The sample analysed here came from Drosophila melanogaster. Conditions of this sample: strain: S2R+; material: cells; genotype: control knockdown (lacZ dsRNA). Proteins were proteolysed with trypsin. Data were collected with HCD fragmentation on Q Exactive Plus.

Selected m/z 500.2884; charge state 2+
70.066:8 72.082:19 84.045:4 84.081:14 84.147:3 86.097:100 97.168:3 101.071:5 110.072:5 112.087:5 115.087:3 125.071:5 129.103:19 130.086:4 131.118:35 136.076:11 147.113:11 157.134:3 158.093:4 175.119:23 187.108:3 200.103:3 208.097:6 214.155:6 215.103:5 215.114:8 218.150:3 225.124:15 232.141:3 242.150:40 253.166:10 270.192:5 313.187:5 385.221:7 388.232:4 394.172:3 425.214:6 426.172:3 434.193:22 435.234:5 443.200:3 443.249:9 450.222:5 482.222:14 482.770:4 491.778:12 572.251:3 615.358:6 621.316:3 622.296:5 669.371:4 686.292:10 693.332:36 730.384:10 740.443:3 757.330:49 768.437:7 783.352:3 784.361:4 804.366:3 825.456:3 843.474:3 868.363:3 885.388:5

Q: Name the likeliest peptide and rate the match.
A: LRDVQGVGR
Match probability: 99%

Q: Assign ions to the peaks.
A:
| m/z | ion |
|---|---|
| 175.12 | y1 |
| 232.14 | y2 |
| 388.23 | y4 |
| 615.36 | y6 |
| 730.38 | y7 |
| 270.19 | b2 |
| 385.22 | b3 |
| 669.37 | b6 |
| 768.44 | b7 |
| 825.46 | b8 |
| 158.09 | y1-NH3 |
| 215.11 | y2-NH3 |
| 435.23 | y8-NH3 2+ |
| 253.17 | b2-NH3 |
| 740.44 | a7 |
| 491.78 | precursor-NH3 2+ |
| 72.08 | V immonium |
| 84.05 | Q-NH3 immonium |
| 86.10 | L/I immonium |
| 101.07 | Q immonium |
| 112.09 | R-NH3 immonium |
Apparently also in the isolation window: LQANM(ox)SYR/2 at m/z 499.74, with b2 242.15, b3 313.19, y3 425.21, y4 572.25, y5 686.29, y6 757.33, y7 885.39